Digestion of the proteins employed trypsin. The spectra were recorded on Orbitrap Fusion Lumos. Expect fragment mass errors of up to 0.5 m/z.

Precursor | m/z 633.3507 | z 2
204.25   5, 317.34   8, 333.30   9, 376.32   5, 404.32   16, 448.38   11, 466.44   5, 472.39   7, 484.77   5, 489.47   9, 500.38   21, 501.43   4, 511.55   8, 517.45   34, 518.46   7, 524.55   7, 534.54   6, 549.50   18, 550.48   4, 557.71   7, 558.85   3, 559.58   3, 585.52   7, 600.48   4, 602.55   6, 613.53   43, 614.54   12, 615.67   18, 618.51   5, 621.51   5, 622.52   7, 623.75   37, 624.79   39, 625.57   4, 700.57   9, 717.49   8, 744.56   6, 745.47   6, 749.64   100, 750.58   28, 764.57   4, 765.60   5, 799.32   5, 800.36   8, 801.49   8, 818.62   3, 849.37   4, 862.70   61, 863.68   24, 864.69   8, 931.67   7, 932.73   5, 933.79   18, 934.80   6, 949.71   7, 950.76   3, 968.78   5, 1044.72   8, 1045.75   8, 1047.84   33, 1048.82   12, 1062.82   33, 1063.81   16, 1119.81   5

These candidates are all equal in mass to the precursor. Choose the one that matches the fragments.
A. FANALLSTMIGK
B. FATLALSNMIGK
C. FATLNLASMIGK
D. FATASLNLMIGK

The peptide is FANALLSTMIGK (A). For the b and y ions, the match counts are 18 for A, 10 for B, 10 for C and 10 for D.

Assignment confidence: 99%
Identified fragments: y2 at 204.25, y3 at 317.34, y4 at 448.38, y5 at 549.50, y7 at 749.64, y8 at 862.70, y9 at 933.79, y10 at 1047.84, y10^2+ at 524.55, b3 at 333.30, b4 at 404.32, b5 at 517.45, b7 at 717.49, b8 at 818.62, b9 at 949.71, b10 at 1062.82, b11 at 1119.81, y6-H2O at 618.51, b5-NH3 at 500.38, b6-NH3 at 613.53, b7-NH3 at 700.57, b9-H2O at 931.67, b10-H2O at 1044.72, b10-NH3 at 1045.75, a4 at 376.32, a5 at 489.47, a6 at 602.55, precursor-H2O^2+ at 624.79, b5-NH3 13C at 501.43, b5 13C at 518.46, y5 13C at 550.48, b6-NH3 13C at 614.54, y7 13C at 750.58, y8 13C at 863.68, y9 13C at 934.80, b9 13C at 950.76, y10 13C at 1048.82, b10 13C at 1063.81